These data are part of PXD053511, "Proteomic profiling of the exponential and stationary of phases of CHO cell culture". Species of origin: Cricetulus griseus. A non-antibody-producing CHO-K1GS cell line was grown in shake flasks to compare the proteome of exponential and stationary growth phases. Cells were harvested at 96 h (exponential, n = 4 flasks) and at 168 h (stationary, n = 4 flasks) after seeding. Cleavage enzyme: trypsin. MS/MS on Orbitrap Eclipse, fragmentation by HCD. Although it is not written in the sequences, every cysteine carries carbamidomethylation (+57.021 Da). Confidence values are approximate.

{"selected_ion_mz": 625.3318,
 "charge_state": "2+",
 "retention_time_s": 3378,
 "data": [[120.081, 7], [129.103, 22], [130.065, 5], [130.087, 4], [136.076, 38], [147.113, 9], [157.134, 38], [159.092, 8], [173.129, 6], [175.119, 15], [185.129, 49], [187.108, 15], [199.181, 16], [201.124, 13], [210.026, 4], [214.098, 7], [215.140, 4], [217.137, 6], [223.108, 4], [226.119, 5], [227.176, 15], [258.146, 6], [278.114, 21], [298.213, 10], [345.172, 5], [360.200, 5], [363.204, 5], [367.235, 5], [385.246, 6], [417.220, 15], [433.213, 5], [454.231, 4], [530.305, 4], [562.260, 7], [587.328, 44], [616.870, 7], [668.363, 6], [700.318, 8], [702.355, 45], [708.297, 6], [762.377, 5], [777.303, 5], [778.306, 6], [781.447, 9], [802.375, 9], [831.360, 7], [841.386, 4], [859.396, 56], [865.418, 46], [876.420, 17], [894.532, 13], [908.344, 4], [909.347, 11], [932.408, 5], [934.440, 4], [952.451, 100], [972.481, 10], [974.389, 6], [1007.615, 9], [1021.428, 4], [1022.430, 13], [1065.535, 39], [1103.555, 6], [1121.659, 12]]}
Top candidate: ALLSYDGINQR, probability 99%
Mods: none; Theoretical neutral mass: 1248.6463 Da; Precursor mass error: +2.2 ppm; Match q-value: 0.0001; Observed mass: 1248.649 Da
Peak labels:
136.076 immonium Y
157.134 a2
173.129 internal LS-CO
175.119 y1
185.129 b2
199.181 internal LL-CO
201.124 internal LS
227.176 internal LL
298.213 b3
367.235 b4-H2O
385.246 b4
417.220 y3
433.213 y7²⁺
530.305 y4
587.328 y5
702.355 y6
865.418 y7
934.440 y8-H2O
952.451 y8
1065.535 y9
Likely interfering peptide: GGYIGSTYFER/2 at m/z 625.30, with b3 278.114, y6 802.375, y7 859.396, y8 972.481